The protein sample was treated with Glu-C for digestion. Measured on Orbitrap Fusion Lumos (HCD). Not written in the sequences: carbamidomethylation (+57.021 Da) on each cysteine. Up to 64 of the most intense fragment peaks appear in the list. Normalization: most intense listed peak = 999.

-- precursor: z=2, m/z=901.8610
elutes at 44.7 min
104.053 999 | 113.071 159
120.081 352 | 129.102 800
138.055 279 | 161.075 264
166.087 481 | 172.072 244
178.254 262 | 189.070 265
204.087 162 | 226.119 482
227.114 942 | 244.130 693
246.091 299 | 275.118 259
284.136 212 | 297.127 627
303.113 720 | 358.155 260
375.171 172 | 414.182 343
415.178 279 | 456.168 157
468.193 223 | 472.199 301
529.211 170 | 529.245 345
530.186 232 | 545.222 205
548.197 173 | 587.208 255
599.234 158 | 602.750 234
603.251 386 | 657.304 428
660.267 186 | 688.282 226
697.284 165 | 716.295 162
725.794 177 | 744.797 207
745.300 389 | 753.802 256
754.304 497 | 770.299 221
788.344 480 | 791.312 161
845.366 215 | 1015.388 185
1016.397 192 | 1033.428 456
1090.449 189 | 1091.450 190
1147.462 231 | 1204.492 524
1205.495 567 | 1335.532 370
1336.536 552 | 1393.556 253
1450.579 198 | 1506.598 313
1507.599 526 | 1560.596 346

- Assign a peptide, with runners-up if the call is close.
  KDPGMGAMGGMGGGMGGGMF (confident, 99%)

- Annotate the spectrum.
  104.053: imm. M
120.081: imm. F
161.075: int. GM-CO
166.087: y1+
172.072: int. GGG
189.070: int. GM
226.119: b2-H2O+
244.130: b2+
246.091: int. GMG
297.127: y2+
303.113: int. GGMG
414.182: int. PGMGA
468.193: y5+
529.245: b5+
545.222: int. PGMGAM
599.234: y6+
602.750: b14++
657.304: b7+
744.797: b18-H2O++
753.802: b18++
770.299: y9+
788.344: b8+
845.366: b9+
1015.388: y12+
1016.397: b11-NH3+
1033.428: b11+
1090.449: b12+
1091.450: b12+ M+1
1147.462: b13+
1204.492: b14+
1205.495: b14+ M+1
1335.532: b15+
1336.536: b15+ M+1
1506.598: b18+
1507.599: b18+ M+1

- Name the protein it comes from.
  60 kDa heat shock protein, mitochondrial (HSPD1, P10809), residues 554 to 573.